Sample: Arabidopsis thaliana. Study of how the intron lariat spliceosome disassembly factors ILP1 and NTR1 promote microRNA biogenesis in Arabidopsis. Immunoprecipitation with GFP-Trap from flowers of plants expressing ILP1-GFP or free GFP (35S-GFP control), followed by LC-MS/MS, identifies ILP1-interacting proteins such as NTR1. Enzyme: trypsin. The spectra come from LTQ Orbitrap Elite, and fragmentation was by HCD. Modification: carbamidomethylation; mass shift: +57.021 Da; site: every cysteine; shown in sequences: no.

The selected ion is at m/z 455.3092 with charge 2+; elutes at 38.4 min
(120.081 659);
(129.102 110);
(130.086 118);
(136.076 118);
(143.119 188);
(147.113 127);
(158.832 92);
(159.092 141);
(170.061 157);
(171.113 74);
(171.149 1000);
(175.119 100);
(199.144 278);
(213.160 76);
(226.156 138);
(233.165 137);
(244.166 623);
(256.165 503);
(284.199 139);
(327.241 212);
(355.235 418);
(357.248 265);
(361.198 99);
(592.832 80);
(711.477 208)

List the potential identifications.
VVAALVLPK
Confidence: 98%

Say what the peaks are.
  171.149 a2
  244.166 y2
  256.165 internal AAL
  355.235 internal VAAL
  199.144 b2
  357.248 y3
  711.477 y7
  143.119 internal VA-CO
  284.199 internal ALV
  226.156 y2-H2O
  147.113 y1
  130.086 y1-NH3
  129.102 y1-H2O
  213.160 internal LV
  171.113 internal VA